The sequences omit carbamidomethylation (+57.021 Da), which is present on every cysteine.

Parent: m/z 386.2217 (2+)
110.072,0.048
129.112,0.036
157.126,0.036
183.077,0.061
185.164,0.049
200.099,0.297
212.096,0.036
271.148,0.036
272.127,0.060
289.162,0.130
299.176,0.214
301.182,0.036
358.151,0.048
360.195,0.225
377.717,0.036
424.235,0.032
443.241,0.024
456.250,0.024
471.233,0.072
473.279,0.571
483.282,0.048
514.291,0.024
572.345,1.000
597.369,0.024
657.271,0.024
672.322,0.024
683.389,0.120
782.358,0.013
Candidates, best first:
- AQVLAGGR (confidence 99%)
Modifications: none; Molecular formula: C32H58N12O10; Error: -14.3 ppm; Cleavages seen: 4 of 7; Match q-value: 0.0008; Precursor neutral mass: 770.429 Da
Annotated peaks:
ion	m/z
Imm-R	129.112
b2-NH3	183.077
b2	200.099
y3-H2O	271.148
y3	289.162
b3	299.176
y4	360.195
parent-NH3^2+	377.717
y5-NH3	456.250
y5	473.279
b5	483.282
y6	572.345
y7-NH3	683.389

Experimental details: The peptides result from digestion with trypsin.